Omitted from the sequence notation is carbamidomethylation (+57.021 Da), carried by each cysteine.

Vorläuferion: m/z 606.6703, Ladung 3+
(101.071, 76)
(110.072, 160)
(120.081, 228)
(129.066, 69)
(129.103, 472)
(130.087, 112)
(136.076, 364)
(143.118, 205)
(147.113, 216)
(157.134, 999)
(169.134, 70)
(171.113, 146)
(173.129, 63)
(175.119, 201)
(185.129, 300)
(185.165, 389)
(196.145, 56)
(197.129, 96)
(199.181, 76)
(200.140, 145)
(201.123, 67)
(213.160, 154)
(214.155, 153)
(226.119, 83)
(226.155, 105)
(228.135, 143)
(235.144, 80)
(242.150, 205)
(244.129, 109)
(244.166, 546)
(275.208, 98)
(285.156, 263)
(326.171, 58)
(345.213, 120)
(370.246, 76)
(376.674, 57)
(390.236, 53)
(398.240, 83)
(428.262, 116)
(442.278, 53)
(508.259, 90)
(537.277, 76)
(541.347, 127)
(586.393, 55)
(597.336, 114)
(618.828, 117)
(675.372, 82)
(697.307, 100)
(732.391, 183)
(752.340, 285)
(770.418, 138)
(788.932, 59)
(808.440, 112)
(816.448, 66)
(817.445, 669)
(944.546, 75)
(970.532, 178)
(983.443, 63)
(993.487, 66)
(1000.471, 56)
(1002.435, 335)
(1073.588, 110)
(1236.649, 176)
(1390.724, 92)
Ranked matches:
#1 ALGLNIYEKDDKLTPK [confident]
Formula: C82H136N20O26
Monoisotopic mass: 1816.9935 Da
Share of listed intensity explained: 61%
Protein: Ezrin (EZR, P15311)
Location: 222-237
Species: Homo sapiens
Order taken from the database: A1-L2, K12-L13
Interpreted peaks:
mz,ion
129.103,y1-H2O
130.087,y1-NH3
136.076,immonium Y
143.118,int. LG-CO
147.113,y1
157.134,a2
171.113,int. LG
185.129,b2
200.140,int. LN-CO
214.155,a3
226.155,y2-H2O
228.135,int. LN
242.150,b3
244.129,int. KD
244.166,y2
285.156,int. GLN
345.213,y3
398.240,int. LGLN
586.393,y5
618.828,y10 2+
675.372,y11 2+
732.391,y12 2+
788.932,y13 2+
808.440,y14-H2O 2+
816.448,y7
817.445,y14 2+
944.546,y8
1073.588,y9
1236.649,y10

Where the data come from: This sample is of Homo sapiens origin. Conditions of this sample: material: bladder tissue; method: LC-MS/MS, Q Exactive HF. Fragmentation = HCD.